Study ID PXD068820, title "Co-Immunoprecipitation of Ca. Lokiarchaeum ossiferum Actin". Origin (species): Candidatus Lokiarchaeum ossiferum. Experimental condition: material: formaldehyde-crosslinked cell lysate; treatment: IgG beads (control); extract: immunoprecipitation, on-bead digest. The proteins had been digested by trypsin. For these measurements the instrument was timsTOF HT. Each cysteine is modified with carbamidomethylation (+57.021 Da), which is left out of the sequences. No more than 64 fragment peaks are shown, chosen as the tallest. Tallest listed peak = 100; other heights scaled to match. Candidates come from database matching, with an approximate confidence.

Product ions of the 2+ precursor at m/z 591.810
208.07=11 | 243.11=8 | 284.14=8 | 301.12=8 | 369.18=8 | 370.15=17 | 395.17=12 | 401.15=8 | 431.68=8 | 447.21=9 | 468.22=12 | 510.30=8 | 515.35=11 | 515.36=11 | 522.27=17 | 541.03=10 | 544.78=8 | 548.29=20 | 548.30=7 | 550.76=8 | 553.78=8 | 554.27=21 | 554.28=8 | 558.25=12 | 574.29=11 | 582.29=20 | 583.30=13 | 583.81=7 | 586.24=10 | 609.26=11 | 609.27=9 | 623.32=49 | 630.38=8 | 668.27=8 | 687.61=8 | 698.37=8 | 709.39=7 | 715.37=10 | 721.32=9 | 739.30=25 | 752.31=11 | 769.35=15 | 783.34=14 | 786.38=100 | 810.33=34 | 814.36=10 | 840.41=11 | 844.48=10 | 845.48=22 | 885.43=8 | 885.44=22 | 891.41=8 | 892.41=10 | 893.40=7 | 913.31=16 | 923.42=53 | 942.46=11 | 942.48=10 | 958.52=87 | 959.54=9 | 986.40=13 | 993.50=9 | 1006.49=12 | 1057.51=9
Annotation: y5 at 515.35; y6 +D at 630.38; y8 +DV at 844.48; y9 +N at 958.52; y10²⁺ +H at 548.29; b6 at 668.27; b7 +A at 739.30; b7²⁺ at 370.15; b8 +A at 810.33; b9 +I at 923.42; precursor-NH3²⁺ at 583.30
Plausible peptides:
1) SHNDVDAAILK, probability 0.99
Modifications: none
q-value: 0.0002
Protein's organism: Candidatus Lokiarchaeum
Observed mass: 1181.605 Da
Order taken from the database: D4-V5, L10-K11